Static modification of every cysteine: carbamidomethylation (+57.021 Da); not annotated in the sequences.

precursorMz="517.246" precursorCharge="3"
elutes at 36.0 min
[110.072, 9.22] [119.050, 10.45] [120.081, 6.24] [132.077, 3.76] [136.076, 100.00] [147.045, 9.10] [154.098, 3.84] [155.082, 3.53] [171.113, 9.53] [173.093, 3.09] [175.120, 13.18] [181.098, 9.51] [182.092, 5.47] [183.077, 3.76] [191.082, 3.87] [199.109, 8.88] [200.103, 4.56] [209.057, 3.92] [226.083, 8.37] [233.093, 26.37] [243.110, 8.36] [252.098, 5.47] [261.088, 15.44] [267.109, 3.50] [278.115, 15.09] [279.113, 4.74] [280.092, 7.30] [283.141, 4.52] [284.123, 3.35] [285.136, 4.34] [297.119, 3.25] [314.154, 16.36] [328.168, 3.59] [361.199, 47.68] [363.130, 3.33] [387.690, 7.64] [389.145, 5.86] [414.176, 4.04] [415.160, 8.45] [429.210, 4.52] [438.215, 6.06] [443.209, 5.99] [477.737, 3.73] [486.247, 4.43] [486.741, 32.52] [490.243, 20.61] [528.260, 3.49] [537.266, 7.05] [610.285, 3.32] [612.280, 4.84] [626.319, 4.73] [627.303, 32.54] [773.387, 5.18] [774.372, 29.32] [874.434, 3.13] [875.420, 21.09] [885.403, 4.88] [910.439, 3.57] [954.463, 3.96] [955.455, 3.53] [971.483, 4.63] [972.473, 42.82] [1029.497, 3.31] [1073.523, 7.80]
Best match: YNQATPTFHQ[Deamidated]WR
Confidence: 99%
Elemental formula: C71H96N20O20 | Share of listed intensity explained: 76% | Organism: Homo sapiens | Order taken from the database: Y1-N2, Q3-A4
Peaks accounted for: 136.076 [imm Y]; 361.199 [y2]; 972.473 [y7]; 627.303 [y4]; 486.741 [y7++]; 774.372 [y5]; 875.420 [y6]; 490.243 [y3]; 314.154 [y4++]; 261.088 [b2-NH3]; 278.115 [b2]; 175.120 [y1]; 171.113 [internal TP-CO]; 181.098 [internal TP-H2O]; 110.072 [imm H]; 199.109 [internal TP]; 243.110 [internal NQ]; 1073.523 [y8]; 387.690 [y5++]; 537.266 [y8++]; 120.081 [imm F]; 438.215 [y6++]; 389.145 [b3-NH3]; 612.280 [internal PTFHQ[Deamidated]]; 200.103 [internal QA]; 429.210 [y6-H2O++]; 285.136 [internal FH]; 414.176 [internal FHQ[Deamidated]]; 954.463 [y7-H2O]; 477.737 [y7-H2O++]; 955.455 [y7-NH3]; 155.082 [internal AT-H2O]; 267.109 [internal HQ[Deamidated]]; 528.260 [y8-H2O++]; 173.093 [internal AT]

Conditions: This sample is of Homo sapiens origin. The protease here was trypsin. The spectra were recorded with HCD fragmentation.